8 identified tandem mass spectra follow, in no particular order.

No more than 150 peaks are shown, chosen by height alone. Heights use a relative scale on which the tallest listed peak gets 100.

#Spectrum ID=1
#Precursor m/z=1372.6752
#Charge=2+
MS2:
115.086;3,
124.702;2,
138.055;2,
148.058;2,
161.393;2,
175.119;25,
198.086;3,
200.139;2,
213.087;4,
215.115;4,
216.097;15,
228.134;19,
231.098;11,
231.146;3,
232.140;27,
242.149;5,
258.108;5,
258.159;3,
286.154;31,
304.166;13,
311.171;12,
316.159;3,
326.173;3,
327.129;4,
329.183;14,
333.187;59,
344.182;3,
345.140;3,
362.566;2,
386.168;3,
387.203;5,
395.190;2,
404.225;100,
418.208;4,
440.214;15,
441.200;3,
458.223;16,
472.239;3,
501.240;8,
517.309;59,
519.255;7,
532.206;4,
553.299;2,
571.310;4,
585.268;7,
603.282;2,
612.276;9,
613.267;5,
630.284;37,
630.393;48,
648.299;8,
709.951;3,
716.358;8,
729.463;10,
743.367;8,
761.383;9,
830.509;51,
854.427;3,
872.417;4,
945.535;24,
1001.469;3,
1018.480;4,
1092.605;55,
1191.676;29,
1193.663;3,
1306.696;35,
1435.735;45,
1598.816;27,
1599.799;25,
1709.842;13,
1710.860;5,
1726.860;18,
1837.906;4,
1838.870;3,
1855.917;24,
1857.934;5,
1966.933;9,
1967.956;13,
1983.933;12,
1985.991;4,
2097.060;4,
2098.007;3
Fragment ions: 175.119 y1, 198.086 int NT-18, 200.139 int LN-28, 213.087 int TE-18, 215.115 y2-17, 216.097 int NT, 228.134 int LN, 231.098 int TE, 232.140 y2, 242.149 int LQ, 258.108 int QE, 286.154 b2-18, 304.166 b2, 311.171 int LNT-18, 316.159 y3-17, 326.173 int TEL-18, 327.129 int NTE-18, 329.183 int LNT, 333.187 y3, 344.182 int TEL, 345.140 int NTE, 386.168 int QEQ, 404.225 y4, 418.208 b3, 458.223 int LNTE, 472.239 int TELQ, 517.309 y5, 519.255 b4, 630.284 b5-18, 630.393 y6, 648.299 b5, 729.463 y7, 743.367 b6-18, 761.383 b6, 830.509 y8, 872.417 b7-17, 945.535 y9, 1018.480 b8, 1092.605 y10, 1191.676 y11, 1306.696 y12, 1435.735 y13, 1598.816 y14, 1709.842 y15-17, 1710.860 y15-17 M+1, 1726.860 y15, 1837.906 y16-18, 1838.870 y16-17, 1855.917 y16, 1966.933 y17-17, 2097.060 y18
Sequence: W[Trp->Kynurenin]LNTELQEQYEDVFDTVLLATGR
Chance of being right: 90%

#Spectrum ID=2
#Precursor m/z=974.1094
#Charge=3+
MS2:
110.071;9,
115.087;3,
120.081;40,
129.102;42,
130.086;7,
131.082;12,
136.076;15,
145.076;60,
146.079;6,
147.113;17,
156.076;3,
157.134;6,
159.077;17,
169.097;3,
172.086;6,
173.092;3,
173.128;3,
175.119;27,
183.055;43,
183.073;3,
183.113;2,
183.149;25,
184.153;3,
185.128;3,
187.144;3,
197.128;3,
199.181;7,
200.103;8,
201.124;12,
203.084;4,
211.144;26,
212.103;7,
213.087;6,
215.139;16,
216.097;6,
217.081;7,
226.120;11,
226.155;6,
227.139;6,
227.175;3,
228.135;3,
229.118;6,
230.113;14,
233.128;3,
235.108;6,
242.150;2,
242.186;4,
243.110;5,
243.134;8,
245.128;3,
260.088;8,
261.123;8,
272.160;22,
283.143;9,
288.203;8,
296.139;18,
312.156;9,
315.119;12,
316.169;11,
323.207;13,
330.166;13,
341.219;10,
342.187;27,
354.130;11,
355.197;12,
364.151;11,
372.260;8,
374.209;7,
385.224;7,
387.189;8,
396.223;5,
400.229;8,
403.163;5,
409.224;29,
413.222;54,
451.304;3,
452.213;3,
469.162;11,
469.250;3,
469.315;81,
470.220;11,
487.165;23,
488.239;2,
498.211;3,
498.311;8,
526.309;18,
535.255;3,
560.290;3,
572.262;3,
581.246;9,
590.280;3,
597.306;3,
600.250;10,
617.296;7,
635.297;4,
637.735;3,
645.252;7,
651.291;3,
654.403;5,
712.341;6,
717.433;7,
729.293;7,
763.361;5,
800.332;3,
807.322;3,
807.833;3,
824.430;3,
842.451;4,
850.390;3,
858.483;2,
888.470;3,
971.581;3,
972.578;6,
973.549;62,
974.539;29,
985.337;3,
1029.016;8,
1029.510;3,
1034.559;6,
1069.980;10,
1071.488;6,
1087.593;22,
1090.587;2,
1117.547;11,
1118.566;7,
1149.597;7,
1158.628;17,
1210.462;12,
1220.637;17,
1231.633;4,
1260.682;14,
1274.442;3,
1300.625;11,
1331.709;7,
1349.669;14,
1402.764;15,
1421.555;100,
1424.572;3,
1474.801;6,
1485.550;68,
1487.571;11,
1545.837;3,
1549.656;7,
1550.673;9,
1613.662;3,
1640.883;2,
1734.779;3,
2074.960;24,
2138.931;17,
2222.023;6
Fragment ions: 120.081 imm F, 131.082 a2, 136.076 imm Y, 159.077 b2, 175.119 y1, 272.160 b3, 355.197 b4-18, 470.220 b5-18, 488.239 b5, 498.211 y3, 581.246 y4-64, 617.296 b6-18, 635.297 b6, 637.735 y9^2, 645.252 y4, 807.322 y12^2, 1069.980 y17^2, 1210.462 y9-64, 1274.442 y9, 1421.555 y11-64, 1485.550 y11, 1549.656 y12-64, 1613.662 y12, 2074.960 y17-64, 2138.931 y17, 2222.023 y18-64
Sequence: SALTDFFPIMALKPNPQC[Carbamidomethyl]EDM[Oxidation]YC[Carbamidomethyl]R
Chance of being right: 85%

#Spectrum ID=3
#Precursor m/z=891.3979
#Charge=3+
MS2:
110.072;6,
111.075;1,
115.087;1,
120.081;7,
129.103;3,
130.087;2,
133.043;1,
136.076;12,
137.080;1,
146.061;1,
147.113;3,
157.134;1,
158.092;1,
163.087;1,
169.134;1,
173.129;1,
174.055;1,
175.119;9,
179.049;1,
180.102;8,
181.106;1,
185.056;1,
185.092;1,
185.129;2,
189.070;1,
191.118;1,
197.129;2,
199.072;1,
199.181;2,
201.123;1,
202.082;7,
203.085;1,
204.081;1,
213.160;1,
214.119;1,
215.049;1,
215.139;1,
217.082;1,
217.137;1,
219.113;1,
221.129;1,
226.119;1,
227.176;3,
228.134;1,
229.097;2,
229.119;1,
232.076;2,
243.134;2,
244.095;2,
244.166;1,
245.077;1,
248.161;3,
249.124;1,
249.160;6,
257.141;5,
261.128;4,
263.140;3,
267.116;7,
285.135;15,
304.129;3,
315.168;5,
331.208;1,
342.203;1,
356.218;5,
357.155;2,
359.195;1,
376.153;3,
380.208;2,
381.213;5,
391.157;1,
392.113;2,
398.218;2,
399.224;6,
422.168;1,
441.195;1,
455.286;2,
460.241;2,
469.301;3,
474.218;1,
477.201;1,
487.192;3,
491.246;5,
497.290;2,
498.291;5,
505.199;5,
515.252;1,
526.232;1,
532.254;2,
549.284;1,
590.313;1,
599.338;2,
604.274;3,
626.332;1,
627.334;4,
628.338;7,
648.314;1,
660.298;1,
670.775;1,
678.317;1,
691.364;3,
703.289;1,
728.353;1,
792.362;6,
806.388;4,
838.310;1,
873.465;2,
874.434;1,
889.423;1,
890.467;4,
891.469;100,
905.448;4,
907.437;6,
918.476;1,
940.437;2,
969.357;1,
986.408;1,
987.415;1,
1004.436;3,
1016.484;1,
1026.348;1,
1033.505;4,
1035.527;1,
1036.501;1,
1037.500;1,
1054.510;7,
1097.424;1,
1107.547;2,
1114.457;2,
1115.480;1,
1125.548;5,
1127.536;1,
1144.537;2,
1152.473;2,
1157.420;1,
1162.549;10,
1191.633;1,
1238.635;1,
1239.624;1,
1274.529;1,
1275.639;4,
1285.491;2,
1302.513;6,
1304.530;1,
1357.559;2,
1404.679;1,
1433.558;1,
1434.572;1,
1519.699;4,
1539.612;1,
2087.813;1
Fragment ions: 110.072 imm H, 111.075 imm H M+1, 120.081 imm F, 129.103 y1-18, 130.087 y1-17, 136.076 imm Y, 137.080 imm Y M+1, 147.113 y1, 180.102 y3-18^2, 248.161 y2, 249.160 a2, 315.168 int TVN, 359.195 y3-18, 474.218 y4-17, 491.246 y4, 590.313 y5, 691.364 y6, 806.388 y7, 889.423 y8-18, 907.437 y8, 986.408 b8, 987.415 b8 M+1, 1036.501 y9-18, 1037.500 y9-18 M+1, 1054.510 y9, 1097.424 b9-17, 1114.457 b9, 1125.548 y10, 1238.635 y11, 1274.529 a11, 1285.491 b11-17, 1302.513 b11, 1433.558 b12, 1434.572 b12 M+1
Sequence: YLNNNDHDQMGMLAFTDTVNETK via the M+1 peak
Chance of being right: 99%

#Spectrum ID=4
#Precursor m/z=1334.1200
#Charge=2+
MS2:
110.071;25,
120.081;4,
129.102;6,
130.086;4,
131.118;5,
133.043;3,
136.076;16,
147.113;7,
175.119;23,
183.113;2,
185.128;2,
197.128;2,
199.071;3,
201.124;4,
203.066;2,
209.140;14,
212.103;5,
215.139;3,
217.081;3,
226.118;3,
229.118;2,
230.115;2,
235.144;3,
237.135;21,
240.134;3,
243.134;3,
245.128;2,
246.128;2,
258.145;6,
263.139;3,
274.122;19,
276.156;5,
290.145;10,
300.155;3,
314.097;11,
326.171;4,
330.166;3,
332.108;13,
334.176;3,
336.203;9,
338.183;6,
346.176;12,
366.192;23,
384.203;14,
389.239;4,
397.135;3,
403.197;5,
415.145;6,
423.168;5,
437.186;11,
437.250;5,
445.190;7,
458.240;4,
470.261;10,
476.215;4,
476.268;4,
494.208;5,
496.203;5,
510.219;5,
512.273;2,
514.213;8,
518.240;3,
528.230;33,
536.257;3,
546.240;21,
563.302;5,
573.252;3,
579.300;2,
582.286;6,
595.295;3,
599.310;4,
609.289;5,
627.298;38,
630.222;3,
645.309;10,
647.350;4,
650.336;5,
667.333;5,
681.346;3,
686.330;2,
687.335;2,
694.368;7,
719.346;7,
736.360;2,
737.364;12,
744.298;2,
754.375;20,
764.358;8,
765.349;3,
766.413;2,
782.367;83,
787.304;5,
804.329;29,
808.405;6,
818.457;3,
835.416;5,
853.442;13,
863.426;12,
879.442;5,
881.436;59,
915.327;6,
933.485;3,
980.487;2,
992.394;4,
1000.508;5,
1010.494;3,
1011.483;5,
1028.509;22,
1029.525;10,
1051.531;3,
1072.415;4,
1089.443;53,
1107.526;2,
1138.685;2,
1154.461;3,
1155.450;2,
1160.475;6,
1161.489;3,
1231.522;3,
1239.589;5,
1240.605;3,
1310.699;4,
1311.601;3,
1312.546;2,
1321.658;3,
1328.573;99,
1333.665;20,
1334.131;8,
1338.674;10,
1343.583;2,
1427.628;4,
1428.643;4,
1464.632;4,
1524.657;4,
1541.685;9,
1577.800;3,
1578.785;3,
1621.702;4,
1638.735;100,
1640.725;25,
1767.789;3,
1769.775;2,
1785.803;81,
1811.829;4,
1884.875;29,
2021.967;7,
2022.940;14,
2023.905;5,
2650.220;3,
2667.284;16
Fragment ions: 110.071 imm H, 120.081 imm F, 133.043 imm C(cam), 175.119 y1, 183.113 int TV-18, 197.128 int VP, 199.071 int SE-18, 201.124 int TV, 203.066 b2, 209.140 int VH-28, 212.103 int PN, 215.139 int LT, 217.081 int SE, 226.118 int APG, 237.135 int VH, 240.134 int PAA, 243.134 int EL, 245.128 int FP, 290.145 y2, 314.097 b3-18, 330.166 int SEL, 332.108 b3, 336.203 int VHV, 338.183 int TVH, 384.203 int HVF, 437.250 int TVHV, 445.190 b4, 458.240 int VFPN, 528.230 b5-18, 546.240 b5, 627.298 b6-18, 630.222 int PC[Carbamidomethyl]AGED, 645.309 b6, 754.375 a7, 764.358 b7-18, 782.367 b7, 787.304 y7-17, 804.329 y7, 853.442 a8, 863.426 b8-18, 881.436 b8, 980.487 b19^2, 992.394 y9, 1000.508 a9, 1010.494 b9-18, 1028.509 b9, 1072.415 y10-17, 1089.443 y10, 1160.475 y11, 1231.522 y12, 1239.589 b11, 1328.573 y13, 1338.674 b12, 1427.628 y14, 1428.643 y14 M+1, 1524.657 y15-17, 1541.685 y15, 1577.800 b15, 1621.702 y16-17, 1638.735 y16, 1767.789 y17-18, 1785.803 y17, 1884.875 y18
Sequence: DSELTVHVFPNVPAAPGMPC[Carbamidomethyl]AGEDR via the M+1 peak
Chance of being right: 99%

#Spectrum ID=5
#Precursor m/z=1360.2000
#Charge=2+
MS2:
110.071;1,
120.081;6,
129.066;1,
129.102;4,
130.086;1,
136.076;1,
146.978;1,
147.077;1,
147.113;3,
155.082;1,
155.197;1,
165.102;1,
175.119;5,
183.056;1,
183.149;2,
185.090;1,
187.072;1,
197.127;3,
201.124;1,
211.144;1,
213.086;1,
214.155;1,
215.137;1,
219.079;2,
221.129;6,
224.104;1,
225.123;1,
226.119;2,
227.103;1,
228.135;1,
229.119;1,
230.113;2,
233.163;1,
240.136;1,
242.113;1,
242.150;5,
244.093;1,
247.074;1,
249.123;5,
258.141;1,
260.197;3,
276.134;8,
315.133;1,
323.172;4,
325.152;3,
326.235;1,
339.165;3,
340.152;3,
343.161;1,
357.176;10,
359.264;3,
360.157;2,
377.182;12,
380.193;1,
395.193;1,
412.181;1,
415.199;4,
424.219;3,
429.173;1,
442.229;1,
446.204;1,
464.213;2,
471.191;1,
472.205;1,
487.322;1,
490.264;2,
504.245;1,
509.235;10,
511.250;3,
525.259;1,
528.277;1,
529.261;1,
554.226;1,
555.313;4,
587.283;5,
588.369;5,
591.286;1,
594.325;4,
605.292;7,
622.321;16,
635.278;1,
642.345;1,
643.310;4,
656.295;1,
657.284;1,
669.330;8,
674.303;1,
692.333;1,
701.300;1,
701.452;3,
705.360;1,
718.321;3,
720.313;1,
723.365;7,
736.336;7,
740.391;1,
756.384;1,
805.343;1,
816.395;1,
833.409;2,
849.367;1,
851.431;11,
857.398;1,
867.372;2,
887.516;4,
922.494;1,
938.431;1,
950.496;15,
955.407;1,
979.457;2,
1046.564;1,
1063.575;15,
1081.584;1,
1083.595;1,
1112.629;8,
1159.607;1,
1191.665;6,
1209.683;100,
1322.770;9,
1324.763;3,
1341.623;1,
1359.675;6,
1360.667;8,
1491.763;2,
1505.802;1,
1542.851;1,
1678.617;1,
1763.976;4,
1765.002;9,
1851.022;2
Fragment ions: 120.081 imm F, 129.102 y1-18, 130.086 y1-17, 147.113 y1, 183.149 int LP-28, 185.090 int SP, 187.072 int GE, 197.127 int IT-18, 201.124 int TV, 211.144 int LP, 214.155 int QL-28, 215.137 int IT, 219.079 int MS, 221.129 a2, 224.104 int PSG-18, 226.119 int PQ, 228.135 int QV, 229.119 int LD, 230.113 int TQ, 242.113 int PSG, 242.150 int QL, 247.074 int DM, 249.123 b2, 260.197 y2, 276.134 int FQ, 323.172 int PPQ, 343.161 int PSGT, 357.176 int QLD, 359.264 y3, 360.157 b3-17, 377.182 b3, 380.193 int PPQG, 412.181 int PQGE, 442.229 int PSGTV, 487.322 y4, 490.264 b4, 504.245 int FQLD, 509.235 int PPQGE, 555.313 int PSGTVL, 587.283 b5-18, 588.369 y5, 605.292 b5, 622.321 int PPQGEI, 701.452 y6, 718.321 b6-18, 736.336 b6, 849.367 b7-18, 867.372 b7, 887.516 y8, 1112.629 y10, 1191.665 y11-18, 1209.683 y11, 1322.770 y12, 1763.976 y17, 1851.022 y18
Sequence: TFQLDMMSPSGTVLPPQGEITQVLK via the M+2 peak
Chance of being right: 99%

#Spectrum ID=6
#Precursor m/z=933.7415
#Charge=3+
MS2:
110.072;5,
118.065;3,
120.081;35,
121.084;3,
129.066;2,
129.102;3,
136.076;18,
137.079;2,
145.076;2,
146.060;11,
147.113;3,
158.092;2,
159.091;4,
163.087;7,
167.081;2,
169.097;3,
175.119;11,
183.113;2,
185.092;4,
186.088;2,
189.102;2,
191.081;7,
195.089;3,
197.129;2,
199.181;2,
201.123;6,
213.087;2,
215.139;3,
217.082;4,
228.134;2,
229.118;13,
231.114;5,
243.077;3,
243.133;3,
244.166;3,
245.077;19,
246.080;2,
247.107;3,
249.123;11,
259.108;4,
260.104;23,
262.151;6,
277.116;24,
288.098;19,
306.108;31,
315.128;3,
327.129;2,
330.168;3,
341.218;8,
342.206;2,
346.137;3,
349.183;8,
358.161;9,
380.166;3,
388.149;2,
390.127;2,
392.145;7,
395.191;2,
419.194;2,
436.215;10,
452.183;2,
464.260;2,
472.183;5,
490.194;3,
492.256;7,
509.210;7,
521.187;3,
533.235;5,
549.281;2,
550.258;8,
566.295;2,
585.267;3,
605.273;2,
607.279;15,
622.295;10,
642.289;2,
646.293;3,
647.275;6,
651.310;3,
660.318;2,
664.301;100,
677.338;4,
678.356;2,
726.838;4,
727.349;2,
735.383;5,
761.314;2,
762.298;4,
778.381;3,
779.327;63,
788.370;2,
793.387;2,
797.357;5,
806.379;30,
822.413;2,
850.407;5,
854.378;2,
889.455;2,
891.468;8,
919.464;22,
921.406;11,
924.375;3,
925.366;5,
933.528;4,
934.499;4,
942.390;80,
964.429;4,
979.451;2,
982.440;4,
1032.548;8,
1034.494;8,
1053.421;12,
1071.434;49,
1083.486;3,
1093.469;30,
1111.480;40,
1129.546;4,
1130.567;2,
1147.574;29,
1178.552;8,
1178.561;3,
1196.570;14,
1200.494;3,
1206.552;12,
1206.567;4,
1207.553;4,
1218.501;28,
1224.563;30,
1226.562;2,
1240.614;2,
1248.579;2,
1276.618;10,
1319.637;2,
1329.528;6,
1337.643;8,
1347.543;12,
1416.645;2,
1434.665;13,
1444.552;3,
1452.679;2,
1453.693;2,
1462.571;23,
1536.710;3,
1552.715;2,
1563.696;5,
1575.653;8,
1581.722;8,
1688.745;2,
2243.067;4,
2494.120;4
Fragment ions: 110.072 imm H, 120.081 imm F, 121.084 imm F M+1, 136.076 imm Y, 137.079 imm Y M+1, 158.092 y1-17, 159.091 imm W, 163.087 a1, 167.081 int PS-18, 175.119 y1, 183.113 int SI-18, 185.092 int PS, 186.088 int GQ, 195.089 int GH, 201.123 int SI, 213.087 int DP, 215.139 int EI-28, 217.082 int DE-28, 229.118 int ID, 243.133 int EI, 245.077 int DE, 246.080 int DE M+1, 249.123 int EF-28, 259.108 int EF-18, 262.151 y2, 277.116 int EF, 288.098 b2-18, 306.108 b2, 315.128 int GQE, 346.137 int GNSS, 349.183 y3, 358.161 int IDE, 380.166 int GHGQ, 392.145 int DEF, 436.215 y4, 472.183 b4-18, 490.194 b4, 492.256 int PSIGH, 521.187 int DEFE, 533.235 y5-17, 549.281 int PSIGHG, 550.258 y5, 585.267 b5-18, 607.279 y6, 642.289 b6-18, 646.293 y7-18, 647.275 y7-17, 660.318 b12-18^2, 664.301 y7, 726.838 b13^2, 761.314 y8-18, 762.298 y8-17, 779.327 y8, 797.357 b7, 854.378 b8, 924.375 y9-18, 925.366 y9-17, 942.390 y9, 964.429 b9-18, 982.440 b9, 1053.421 y10-18, 1071.434 y10, 1083.486 a10, 1093.469 b10-18, 1111.480 b10, 1196.570 a11, 1200.494 y11-18, 1206.552 b11-18, 1207.553 b11-18 M+1, 1218.501 y11, 1224.563 b11, 1319.637 b12-18, 1329.528 y12-18, 1337.643 b12, 1347.543 y12, 1434.665 b13-18, 1444.552 y13-18, 1452.679 b13, 1453.693 b13 M+1, 1462.571 y13, 1563.696 b14-18, 1575.653 y14, 1581.722 b14, 1688.745 y15, 2494.120 y23
Sequence: W[Trp->Kynurenin]DPSIGHGQEIIDEFEYDGGNSSSR
Chance of being right: 90%

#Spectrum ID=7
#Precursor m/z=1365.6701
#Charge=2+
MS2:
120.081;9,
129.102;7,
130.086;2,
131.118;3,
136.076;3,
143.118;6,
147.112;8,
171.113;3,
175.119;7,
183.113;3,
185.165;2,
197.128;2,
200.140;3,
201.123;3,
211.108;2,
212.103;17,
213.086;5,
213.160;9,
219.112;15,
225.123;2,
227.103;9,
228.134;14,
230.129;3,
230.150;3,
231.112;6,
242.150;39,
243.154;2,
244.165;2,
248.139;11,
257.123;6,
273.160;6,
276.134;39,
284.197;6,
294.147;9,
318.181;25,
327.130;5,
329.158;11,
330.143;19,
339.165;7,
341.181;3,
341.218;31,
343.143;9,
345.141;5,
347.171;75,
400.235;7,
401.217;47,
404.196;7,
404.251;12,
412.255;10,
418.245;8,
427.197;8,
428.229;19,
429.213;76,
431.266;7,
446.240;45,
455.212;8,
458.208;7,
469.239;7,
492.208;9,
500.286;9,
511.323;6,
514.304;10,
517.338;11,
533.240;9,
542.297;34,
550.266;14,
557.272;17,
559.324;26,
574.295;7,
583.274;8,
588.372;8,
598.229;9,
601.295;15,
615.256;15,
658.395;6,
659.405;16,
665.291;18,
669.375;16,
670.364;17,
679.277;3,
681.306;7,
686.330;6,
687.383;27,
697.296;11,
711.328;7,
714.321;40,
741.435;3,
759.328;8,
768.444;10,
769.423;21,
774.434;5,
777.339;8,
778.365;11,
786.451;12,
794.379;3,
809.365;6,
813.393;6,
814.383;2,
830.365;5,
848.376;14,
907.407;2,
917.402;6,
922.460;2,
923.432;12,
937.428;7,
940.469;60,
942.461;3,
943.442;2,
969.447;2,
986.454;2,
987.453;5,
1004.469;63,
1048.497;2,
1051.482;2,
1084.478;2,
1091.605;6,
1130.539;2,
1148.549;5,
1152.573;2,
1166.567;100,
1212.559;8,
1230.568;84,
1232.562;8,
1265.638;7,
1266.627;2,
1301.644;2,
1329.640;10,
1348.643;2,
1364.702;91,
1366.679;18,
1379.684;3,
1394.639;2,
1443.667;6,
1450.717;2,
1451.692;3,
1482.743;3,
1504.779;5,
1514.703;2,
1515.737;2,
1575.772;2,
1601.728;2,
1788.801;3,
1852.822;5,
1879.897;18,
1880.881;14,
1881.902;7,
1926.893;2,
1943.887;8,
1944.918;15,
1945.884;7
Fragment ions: 120.081 imm F, 129.102 y1-18, 130.086 y1-17, 143.118 int AV-28, 147.112 y1, 171.113 int AV, 185.165 int VL-28, 197.128 int VP, 200.140 int QV-28, 212.103 int PN, 213.160 int VL, 219.112 int FA, 227.103 int PE, 228.134 int QV, 230.150 y2-64, 242.150 int LQ, 243.154 int LQ M+1, 248.139 a2, 257.123 int QQ, 276.134 b2, 284.197 int AVL, 294.147 y2, 318.181 int FAV, 329.158 b3-18, 330.143 b3-17, 341.218 int VLQ, 343.143 int PNM, 347.171 b3, 404.196 y3-18, 412.255 int AVLQ, 418.245 a4, 428.229 b4-18, 429.213 b4-17, 431.266 int FAVL, 446.240 b4, 455.212 int PEID, 533.240 y4-17, 542.297 b5-17, 550.266 y4, 559.324 b5, 583.274 int PEIDQ, 601.295 y5-64, 615.256 int PNMSAN, 665.291 y5, 669.375 b6-18, 670.364 b6-17, 681.306 int PEPEID, 687.383 b6, 711.328 int PEIDQQ, 768.444 b7-18, 769.423 b7-17, 786.451 b7, 940.469 y8-64, 986.454 y8-18, 987.453 y8-17, 1004.469 y8, 1166.567 y10-64, 1212.559 y10-18, 1230.568 y10, 1265.638 y11-64, 1329.640 y11, 1379.684 y12-64, 1443.667 y12, 1450.717 y13-64, 1482.743 b14-17, 1514.703 y13, 1943.887 y17
Sequence: QFAVLQVPNMSANVPEPEIDQQM[Oxidation]K via the M+1 peak
Chance of being right: 99%

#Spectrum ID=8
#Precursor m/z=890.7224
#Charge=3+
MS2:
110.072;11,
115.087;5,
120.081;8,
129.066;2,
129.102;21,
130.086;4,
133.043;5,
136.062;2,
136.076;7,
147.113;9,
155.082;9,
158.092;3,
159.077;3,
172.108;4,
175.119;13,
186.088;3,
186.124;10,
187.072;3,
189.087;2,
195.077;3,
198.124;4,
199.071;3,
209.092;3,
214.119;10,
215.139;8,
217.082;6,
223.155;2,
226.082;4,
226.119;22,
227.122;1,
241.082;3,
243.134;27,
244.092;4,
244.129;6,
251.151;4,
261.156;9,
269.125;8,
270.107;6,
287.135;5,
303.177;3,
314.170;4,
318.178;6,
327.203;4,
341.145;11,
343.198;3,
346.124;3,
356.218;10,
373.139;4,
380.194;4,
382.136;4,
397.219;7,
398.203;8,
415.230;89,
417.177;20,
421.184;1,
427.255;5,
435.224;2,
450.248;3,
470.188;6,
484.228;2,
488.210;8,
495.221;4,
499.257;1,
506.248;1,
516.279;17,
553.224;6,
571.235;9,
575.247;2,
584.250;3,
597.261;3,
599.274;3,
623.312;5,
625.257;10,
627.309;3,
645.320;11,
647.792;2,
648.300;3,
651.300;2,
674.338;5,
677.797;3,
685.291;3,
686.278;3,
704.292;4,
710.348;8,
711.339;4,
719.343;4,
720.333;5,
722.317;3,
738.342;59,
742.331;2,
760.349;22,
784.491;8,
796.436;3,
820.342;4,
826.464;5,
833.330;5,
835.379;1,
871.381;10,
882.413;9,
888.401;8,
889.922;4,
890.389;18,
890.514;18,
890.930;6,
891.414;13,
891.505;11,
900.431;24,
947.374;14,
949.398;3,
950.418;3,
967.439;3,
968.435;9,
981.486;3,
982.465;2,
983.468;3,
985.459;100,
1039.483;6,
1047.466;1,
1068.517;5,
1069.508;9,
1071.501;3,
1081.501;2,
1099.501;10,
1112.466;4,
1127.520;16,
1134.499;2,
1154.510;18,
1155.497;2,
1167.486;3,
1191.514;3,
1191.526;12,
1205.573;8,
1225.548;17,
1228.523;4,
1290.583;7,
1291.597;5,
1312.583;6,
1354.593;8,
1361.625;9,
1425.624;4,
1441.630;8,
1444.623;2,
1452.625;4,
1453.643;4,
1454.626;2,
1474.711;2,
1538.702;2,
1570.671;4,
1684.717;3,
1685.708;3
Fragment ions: 110.072 imm H, 120.081 imm F, 129.102 y1-18, 130.086 y1-17, 147.113 y1, 155.082 int PG, 159.077 int AS, 187.072 int DA, 189.087 int SE-28, 199.071 int SE-18, 217.082 int SE, 223.155 int HL-28, 226.082 int EN-18, 226.119 b2-18, 227.122 b2-18 M+1, 244.092 int EN, 244.129 b2, 251.151 int HL, 261.156 y2, 269.125 int PGN, 318.178 y3, 341.145 int ENP, 346.124 int SEE, 382.136 int EDH, 397.219 y4-18, 398.203 y4-17, 415.230 y4, 417.177 int PGFD, 470.188 b4-18, 484.228 y9-18^2, 488.210 int PGFDA, 495.221 int EDHL, 499.257 y5-17, 516.279 y5, 571.235 int PQDET, 575.247 int PGFDAS, 597.261 a5, 625.257 b5, 627.309 y6-18, 645.320 y6, 647.792 b12-18^2, 710.348 a6, 720.333 b6-18, 738.342 b6, 742.331 y7-18, 760.349 y7, 871.381 y8-17, 888.401 y8, 890.389 precursor^3, 967.439 y9-18, 968.435 y9-17, 985.459 y9, 1039.483 b9, 1081.501 y10-18, 1099.501 y10, 1154.510 b10, 1167.486 b21-18^2, 1225.548 b11, 1312.583 b12, 1441.630 b13, 1444.623 y13, 1570.671 b14, 1684.717 b15, 1685.708 b15 M+1
Sequence: DKEDHLPGFDASEENPQDETPGNK via the M+1 peak
Chance of being right: 98%

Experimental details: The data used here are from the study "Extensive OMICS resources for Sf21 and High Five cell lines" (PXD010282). Species listed for the study: Spodoptera frugiperda and Trichoplusia ni. Digestion of the proteins employed trypsin. Note that fragments of known charge are reported as if singly charged.